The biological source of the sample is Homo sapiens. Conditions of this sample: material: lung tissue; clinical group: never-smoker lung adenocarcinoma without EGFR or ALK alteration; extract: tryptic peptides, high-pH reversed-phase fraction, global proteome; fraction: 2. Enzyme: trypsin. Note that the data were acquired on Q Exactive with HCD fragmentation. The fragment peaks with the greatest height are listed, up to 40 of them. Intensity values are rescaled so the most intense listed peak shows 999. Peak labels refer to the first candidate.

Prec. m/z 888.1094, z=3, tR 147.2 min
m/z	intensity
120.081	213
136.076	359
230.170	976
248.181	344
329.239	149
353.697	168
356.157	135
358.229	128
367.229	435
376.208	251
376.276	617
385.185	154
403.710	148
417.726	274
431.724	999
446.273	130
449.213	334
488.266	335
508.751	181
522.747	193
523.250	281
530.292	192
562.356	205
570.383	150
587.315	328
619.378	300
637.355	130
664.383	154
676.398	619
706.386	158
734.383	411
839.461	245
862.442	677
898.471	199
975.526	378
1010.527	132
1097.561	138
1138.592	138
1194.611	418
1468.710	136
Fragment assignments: 376.276 (y1 +K[TMT6plex]); 562.356 (y2 +W); 619.378 (y3 +G); 676.398 (y4 +G); 839.461 (y5 +Y); 1010.527 (y7 +GN); 1097.561 (y8 +S); 1194.611 (y9 +P); 367.229 (b1 +[TMT6plex]-H); 530.292 (b2 +Y); 587.315 (b3 +G); 734.383 (b4 +F); 862.442 (b5 +Q); 431.724 (b5++); 975.526 (b6 +L); 488.266 (b6++); 1138.592 (b7 +Y); 1468.710 (b10 +QSD); 706.386 (a4); 356.157 (int. PSGN); 120.081 (imm F); 136.076 (imm Y); 230.170 (tag ion)
First choice: [TMT6plex]-HYGFQLYQSDPSGNYGGWK[TMT6plex]
ID confidence: almost certain
Close rivals: none close
Explained intensity: 72% | Bonds covered: 15 of 18 | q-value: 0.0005 | Protein: Proteasome subunit alpha type-4 (PSMA4, P25789) | Residues: 142-160 | Protein's organism: Homo sapiens | Neutral mass: 2661.306 Da | Order not shown by the fragments: Q8-D10, G13-N14